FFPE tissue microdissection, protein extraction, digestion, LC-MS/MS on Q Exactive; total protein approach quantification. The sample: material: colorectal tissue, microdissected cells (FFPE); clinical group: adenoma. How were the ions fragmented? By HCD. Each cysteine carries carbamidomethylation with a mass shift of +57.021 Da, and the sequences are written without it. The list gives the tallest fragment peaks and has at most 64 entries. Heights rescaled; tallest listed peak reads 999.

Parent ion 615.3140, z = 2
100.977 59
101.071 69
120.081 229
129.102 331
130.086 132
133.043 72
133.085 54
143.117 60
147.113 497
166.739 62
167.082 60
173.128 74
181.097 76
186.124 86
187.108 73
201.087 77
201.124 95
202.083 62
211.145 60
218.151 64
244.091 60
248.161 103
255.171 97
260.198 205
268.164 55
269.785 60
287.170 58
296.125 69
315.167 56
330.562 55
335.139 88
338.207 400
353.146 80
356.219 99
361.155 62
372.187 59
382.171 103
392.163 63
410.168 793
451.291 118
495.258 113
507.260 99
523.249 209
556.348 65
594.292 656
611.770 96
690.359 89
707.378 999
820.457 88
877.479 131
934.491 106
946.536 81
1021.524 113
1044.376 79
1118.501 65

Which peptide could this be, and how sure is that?
[Gln->pyro-Glu]-QPSGGILSCVTK
Assignment confidence: confident, 99%

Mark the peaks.
y6 at 707.378; b5 at 410.168; y5 at 594.292; y1 at 147.113; y1-H2O at 129.102; b6 at 523.249; y1-NH3 at 130.086; y8 at 877.479; a6 at 495.258; y10 at 1021.524; y2 at 248.161; a5 at 382.171; y4 at 507.260; int(LS) at 201.124; y7 at 820.457; b4-H2O at 335.139; b4 at 353.146; a2 at 181.097; int(LS-CO) at 173.128; immonium C(cam) at 133.043; immonium Q at 101.071; b3 at 296.125; int(SGG) at 202.083; int(LSC) at 361.155; int(SGGI) at 315.167

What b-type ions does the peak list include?
b3, b4, b5 and b6.

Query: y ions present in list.
y1, y2, y4, y5, y6, y7, y8 and y10.

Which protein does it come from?
IgGFc-binding protein (FCGBP, Q9Y6R7), residues 1631 to 1642.

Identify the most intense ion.
Identity of m/z 707.378: y6 - the last 6 residues (LSCVTK), charge 1+.